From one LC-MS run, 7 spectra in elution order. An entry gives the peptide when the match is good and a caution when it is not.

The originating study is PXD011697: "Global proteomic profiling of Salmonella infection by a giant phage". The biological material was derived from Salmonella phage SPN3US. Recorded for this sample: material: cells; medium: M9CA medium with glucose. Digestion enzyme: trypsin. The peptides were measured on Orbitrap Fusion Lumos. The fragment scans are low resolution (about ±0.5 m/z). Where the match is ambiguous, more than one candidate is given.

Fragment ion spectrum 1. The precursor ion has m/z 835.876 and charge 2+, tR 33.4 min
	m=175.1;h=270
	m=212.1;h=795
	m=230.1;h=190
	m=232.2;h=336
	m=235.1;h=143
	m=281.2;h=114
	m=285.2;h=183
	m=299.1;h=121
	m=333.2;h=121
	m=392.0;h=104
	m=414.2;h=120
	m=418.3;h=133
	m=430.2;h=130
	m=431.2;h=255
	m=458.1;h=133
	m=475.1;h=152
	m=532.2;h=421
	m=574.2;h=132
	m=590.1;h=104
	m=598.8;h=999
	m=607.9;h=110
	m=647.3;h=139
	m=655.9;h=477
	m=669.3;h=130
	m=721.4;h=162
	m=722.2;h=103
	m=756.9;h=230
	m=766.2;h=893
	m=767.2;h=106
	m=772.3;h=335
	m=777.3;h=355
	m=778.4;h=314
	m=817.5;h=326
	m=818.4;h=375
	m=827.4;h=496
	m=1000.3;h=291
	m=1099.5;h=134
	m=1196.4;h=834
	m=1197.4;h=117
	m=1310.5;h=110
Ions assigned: y1 at 175.1, b3-H2O at 212.1, b3 at 230.1, y2 at 232.2, a4 at 333.2, y4 at 418.3, b5-NH3 at 458.1, y5 or b5 at 475.1, y6 at 532.2, y12^2+ or b12^2+ at 598.8, y13^2+ or b14^2+ at 655.9, y7 at 669.3, y14^2+ at 721.4, y15^2+ at 756.9, y8 at 766.2, y8 iso1 at 767.2, y10 at 1000.3, y11 at 1099.5, y12 or b12 at 1196.4, y13 or b14 at 1310.5
Candidates, best first: {"GTAMNPVD[-18.0106]HPHGGGEGR": "85%"}
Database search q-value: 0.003

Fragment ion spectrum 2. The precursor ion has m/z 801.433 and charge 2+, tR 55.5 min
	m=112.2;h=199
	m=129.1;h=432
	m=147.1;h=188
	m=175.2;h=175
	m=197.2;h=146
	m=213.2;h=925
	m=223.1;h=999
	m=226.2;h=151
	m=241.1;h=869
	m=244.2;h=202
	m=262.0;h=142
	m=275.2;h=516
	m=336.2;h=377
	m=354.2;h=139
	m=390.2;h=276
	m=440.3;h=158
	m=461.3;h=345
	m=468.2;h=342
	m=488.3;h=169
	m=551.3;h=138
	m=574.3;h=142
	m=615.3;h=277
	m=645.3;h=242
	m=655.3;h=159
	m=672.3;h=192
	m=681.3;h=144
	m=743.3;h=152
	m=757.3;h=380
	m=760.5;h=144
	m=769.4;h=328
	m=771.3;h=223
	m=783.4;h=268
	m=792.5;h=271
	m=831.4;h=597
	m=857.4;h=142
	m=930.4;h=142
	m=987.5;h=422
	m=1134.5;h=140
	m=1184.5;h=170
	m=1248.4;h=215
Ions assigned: y1-H2O at 129.1, y1 at 147.1, a2 at 213.2, b2-H2O at 223.1, b2 at 241.1, y2 at 275.2, b3-H2O at 336.2, b3 at 354.2, y3 at 390.2, a4 at 440.3, y4 at 461.3, b4 at 468.2, y5 at 574.3, b5 at 615.3, y6 at 645.3, b6-NH3 at 655.3, b6 at 672.3, y13^2+ at 681.3, a7 at 743.3, y7-NH3 at 757.3, b7 at 771.3, precursor-H2O^2+ at 792.5, y8 at 831.4, y9 at 930.4, y10 at 987.5, y11 at 1134.5, y12 at 1248.4
Candidates, best first: {"[+26.0157]-ITLNM[+15.9949]GVGEAIADKK": "85%"}
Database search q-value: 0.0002

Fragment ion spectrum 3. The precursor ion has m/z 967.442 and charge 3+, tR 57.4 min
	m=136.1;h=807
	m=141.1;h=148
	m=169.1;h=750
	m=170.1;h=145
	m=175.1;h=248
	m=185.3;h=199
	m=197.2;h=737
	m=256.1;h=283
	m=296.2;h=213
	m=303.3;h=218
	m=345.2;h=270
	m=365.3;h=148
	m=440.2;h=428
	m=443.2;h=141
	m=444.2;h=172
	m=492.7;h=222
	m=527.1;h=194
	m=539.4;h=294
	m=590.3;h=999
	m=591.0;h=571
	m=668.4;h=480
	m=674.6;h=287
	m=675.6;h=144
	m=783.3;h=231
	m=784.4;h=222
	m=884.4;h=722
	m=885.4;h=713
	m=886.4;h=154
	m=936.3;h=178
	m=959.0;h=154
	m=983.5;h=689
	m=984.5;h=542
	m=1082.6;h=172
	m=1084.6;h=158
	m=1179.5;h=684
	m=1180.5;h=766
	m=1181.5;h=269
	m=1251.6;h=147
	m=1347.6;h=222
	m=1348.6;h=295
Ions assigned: imm(Y) at 136.1, y1 at 175.1, y2 at 303.3, y3 at 440.2, b5 at 444.2, y8^2+ at 492.7, b6-H2O at 527.1, y4 at 539.4, y10^2+ at 590.3, y5 at 668.4, y12^2+ at 674.6, y6 at 783.3, y7 at 884.4, y8 at 983.5, y8 iso1 at 984.5, y9 at 1082.6, y10 at 1179.5, y12 at 1347.6
Candidates, best first: {"VGN[+0.9840]GDTGPNTGGM[+15.9949]GAYSPAPVVTDEVHQR": "75%", "VGNGDTGPN[+0.9840]TGGM[+15.9949]GAYSPAPVVTDEVHQR": "10%"}

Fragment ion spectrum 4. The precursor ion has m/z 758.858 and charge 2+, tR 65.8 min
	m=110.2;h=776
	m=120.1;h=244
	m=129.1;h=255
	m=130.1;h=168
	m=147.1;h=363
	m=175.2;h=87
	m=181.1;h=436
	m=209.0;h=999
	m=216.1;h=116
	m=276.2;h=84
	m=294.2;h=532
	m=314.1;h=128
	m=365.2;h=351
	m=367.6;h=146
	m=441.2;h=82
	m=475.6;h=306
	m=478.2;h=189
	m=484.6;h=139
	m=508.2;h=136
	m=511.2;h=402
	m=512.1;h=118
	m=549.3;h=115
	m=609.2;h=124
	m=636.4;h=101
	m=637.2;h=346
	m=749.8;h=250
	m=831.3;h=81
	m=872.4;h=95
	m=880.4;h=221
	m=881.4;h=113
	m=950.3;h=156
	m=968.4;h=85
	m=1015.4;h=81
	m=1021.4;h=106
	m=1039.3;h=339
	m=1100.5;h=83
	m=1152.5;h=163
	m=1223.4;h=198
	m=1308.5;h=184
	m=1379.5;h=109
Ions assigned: imm(F) at 120.1, y1-H2O at 129.1, y1 at 147.1, a2 at 181.1, b2 at 209.0, y2-H2O at 276.2, y2 at 294.2, y3 at 365.2, b7^2+ at 367.6, b8^2+ or y8^2+ at 441.2, y4 at 478.2, b9^2+ at 484.6, b5 at 508.2, y5 at 549.3, a6 at 609.2, y6 at 636.4, b6 at 637.2, precursor-H2O^2+ at 749.8, y8 at 880.4, b9-H2O at 950.3, b9 at 968.4, b10-H2O at 1021.4, b10 at 1039.3, b11 at 1152.5, b12 at 1223.4, y12 at 1308.5, y13 at 1379.5
Candidates, best first: {"HASD[-18.0106]DEPFSALAFK": "35%", "HASDD[-18.0106]EPFSALAFK": "35%", "HAS[-18.0106]DDEPFSALAFK": "10%"}

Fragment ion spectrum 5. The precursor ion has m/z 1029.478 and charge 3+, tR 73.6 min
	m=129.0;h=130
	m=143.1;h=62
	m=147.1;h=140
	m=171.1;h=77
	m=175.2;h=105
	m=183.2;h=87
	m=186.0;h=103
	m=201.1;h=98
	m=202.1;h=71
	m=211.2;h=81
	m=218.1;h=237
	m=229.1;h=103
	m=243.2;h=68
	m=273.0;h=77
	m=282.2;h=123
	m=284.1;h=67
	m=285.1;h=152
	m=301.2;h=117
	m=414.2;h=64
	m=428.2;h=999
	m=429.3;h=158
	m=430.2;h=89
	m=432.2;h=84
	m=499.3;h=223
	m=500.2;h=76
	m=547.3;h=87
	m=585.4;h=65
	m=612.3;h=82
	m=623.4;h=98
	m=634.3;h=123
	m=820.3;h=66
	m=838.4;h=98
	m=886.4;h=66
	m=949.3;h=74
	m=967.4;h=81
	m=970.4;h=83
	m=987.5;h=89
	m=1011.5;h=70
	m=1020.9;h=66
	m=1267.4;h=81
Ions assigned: y1-H2O at 129.0, y1 at 147.1, b2 at 171.1, y2-NH3 at 201.1, y2 at 218.1, b3 at 285.1, b4-H2O at 414.2, y4 at 428.2, y4 iso1 at 429.3, b4 at 432.2, y5 at 499.3, y5 iso1 at 500.2, b5 at 547.3, y6 at 612.3, b11^2+ at 634.3, b7-H2O at 820.3, b7 at 838.4, y8 at 886.4, b8-H2O at 949.3, b8 at 967.4, y9-NH3 at 970.4, y9 at 987.5, b11 at 1267.4
Candidates, best first: {"[+42.0106]-GANFDKYEGQDIVSNASC[+57.0215]TTNC[+57.0215]LAPLAK": "90%"}
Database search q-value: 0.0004

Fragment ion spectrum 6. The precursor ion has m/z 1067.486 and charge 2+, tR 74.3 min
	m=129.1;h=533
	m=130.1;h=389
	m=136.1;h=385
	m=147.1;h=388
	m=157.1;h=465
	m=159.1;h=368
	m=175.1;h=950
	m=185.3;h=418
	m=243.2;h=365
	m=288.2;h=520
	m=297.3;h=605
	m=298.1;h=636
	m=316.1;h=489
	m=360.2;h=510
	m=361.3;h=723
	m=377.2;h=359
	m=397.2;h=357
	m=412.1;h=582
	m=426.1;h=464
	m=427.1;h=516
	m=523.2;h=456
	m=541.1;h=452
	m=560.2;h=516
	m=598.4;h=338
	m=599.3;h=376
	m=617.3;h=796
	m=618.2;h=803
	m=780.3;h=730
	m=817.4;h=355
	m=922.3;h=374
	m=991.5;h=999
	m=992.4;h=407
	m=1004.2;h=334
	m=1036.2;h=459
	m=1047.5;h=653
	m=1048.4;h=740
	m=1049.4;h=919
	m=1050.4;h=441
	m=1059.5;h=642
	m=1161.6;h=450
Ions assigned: imm(Y) at 136.1, y1-H2O at 157.1, imm(W) at 159.1, y1 at 175.1, a2 at 288.2, b2 at 316.1, y2 at 361.3, b3-H2O at 426.1, b3-NH3 at 427.1, y4 at 560.2, y5-H2O at 599.3, y5 at 617.3, y6 at 780.3, y9 at 1047.5
Candidates, best first: {"EWQDEN[+0.9840]GNLGPLYGAQWR": "55%", "EWQDENGN[+0.9840]LGPLYGAQWR": "10%", "EWQDENGNLGPLYGAQ[+0.9840]WR": "10%"}

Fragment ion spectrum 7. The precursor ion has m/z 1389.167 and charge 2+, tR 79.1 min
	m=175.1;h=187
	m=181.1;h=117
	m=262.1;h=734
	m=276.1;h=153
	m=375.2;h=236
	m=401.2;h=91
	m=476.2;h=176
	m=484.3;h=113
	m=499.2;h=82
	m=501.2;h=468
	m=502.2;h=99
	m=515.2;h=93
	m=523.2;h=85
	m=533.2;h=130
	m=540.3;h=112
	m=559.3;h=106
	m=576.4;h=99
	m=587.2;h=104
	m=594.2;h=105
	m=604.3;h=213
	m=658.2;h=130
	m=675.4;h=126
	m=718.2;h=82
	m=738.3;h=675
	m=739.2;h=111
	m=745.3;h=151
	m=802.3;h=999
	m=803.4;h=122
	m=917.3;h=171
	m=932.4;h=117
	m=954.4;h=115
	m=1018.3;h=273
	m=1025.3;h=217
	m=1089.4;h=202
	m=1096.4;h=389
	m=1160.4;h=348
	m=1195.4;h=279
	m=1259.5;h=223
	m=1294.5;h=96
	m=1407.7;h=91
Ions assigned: y1 at 175.1, y2 at 276.1, y4-NH3 at 484.3, b5-H2O at 499.2, y4 at 501.2, y4 iso1 at 502.2, y6 at 745.3, y7 at 802.3, y7 iso1 at 803.4, y8 at 917.3, b9-H2O at 932.4, y9 at 1018.3, y10 at 1089.4, y11 at 1160.4, y12 at 1259.5
Candidates, best first: {"NMITGAAQM[+31.9898]DGAILVVAATDGPM[+15.9949]PQTR": "35%"}